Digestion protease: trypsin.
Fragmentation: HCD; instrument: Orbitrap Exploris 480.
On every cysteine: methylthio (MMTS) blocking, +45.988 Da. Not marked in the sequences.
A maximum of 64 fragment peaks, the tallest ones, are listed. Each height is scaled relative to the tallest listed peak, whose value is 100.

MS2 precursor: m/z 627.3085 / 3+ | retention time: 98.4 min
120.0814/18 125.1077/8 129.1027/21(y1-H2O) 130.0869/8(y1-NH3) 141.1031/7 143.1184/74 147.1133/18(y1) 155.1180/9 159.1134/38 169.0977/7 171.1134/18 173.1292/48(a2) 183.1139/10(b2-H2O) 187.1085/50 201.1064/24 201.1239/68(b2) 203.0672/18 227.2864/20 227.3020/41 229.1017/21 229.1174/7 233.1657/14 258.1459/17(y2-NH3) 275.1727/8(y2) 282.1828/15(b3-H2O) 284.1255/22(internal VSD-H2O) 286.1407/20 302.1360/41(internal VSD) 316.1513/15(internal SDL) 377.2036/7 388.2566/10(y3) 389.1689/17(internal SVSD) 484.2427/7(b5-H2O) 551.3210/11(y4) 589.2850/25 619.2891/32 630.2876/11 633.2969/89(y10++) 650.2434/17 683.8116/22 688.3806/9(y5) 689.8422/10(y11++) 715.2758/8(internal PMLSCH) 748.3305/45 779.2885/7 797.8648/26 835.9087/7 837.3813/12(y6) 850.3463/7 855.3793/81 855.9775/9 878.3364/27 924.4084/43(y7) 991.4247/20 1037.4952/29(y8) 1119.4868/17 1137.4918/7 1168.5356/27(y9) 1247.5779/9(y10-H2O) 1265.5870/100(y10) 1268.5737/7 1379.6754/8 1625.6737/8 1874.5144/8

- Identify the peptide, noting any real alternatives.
  1. LSVSDLPMLSCHYIQK | firm

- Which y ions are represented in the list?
  y1, y2, y3, y4, y5, y6, y7, y8, y9, y10 and y11.